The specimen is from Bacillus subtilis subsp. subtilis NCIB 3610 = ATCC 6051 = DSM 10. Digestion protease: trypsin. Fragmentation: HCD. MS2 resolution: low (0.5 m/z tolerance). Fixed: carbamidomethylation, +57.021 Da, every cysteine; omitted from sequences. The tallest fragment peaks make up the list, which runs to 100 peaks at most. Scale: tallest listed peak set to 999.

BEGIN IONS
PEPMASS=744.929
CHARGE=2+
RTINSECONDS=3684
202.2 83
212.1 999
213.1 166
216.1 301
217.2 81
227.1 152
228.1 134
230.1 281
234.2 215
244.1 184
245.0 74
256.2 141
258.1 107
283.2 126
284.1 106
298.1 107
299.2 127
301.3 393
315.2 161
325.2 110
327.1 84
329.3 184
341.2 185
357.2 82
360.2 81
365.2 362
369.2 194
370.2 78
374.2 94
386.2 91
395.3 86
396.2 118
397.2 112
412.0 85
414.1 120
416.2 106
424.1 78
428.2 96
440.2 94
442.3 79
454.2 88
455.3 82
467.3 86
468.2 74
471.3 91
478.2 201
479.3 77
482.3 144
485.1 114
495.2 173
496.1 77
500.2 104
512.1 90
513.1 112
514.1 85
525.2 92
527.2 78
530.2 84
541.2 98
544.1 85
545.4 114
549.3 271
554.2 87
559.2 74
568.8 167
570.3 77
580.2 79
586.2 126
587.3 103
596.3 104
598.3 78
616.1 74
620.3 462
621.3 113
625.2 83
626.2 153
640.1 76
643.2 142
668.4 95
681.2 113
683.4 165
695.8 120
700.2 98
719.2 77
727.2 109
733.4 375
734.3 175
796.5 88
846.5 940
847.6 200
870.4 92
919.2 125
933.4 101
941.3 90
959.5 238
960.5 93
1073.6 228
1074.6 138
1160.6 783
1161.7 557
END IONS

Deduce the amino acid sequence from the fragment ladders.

The precursor ion at m/z 744.929 carries charge 2+, so its neutral mass is 1487.843 Da.

y-ion ladder, read starting at the C-terminus, from H2O plus a proton (19.018):
y2 234.2: +215.2 = a mass that would fit K/Q + S, or N + T
y3 365.2: +131.0 = M
y4 478.2: +113.0 = L/I
y5 549.3: +71.1 = A
y6 620.3: +71.0 = A
y7 733.4: +113.1 = L/I
y8 846.5: +113.1 = L/I
y9 959.5: +113.0 = L/I
y10 1073.6: +114.1 = N
y11 1160.6: +87.0 = S
Between the last y ion and the whole peptide (MH+): 328.3 = an unresolved gap

b fragments, read from the N-terminus, starting with one proton (1.007):
b? 230.1: +229.1 = a mass that would fit D + N, or K/Q + T
b? 329.3: +99.2 = V
b? 416.2: +86.9 = S
b? 530.2: +114.0 = N
b? 643.2: +113.0 = L/I

Combined: <229.1>VSNLLLAALM<215.2>. These steps give only the mass of each gap. Each L may be isoleucine.

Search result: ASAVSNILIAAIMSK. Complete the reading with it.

229.1 Da is ASA, whose residues add up to 229.106.
215.2 Da is SK, whose residues add up to 215.127.
Peptide mass: 1487.838 Da (calculated).

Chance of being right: 0.99
Ion assignments: [(202.2, "a3"), (212.1, "b3-H2O"), (216.1, "y2-H2O"), (230.1, "b3"), (234.2, "y2"), (329.3, "b4"), (365.2, "y3"), (416.2, "b5"), (478.2, "y4"), (479.3, "y4 iso1"), (512.1, "b6-H2O"), (513.1, "b6-NH3"), (530.2, "b6"), (549.3, "y5"), (620.3, "y6"), (621.3, "y6 iso1"), (626.2, "b7-NH3"), (643.2, "b7"), (733.4, "y7"), (734.3, "y7 iso1"), (846.5, "y8"), (847.6, "y8 iso1"), (959.5, "y9"), (960.5, "y9 iso1"), (1073.6, "y10"), (1074.6, "y10 iso1"), (1160.6, "y11"), (1161.7, "y11 iso1")]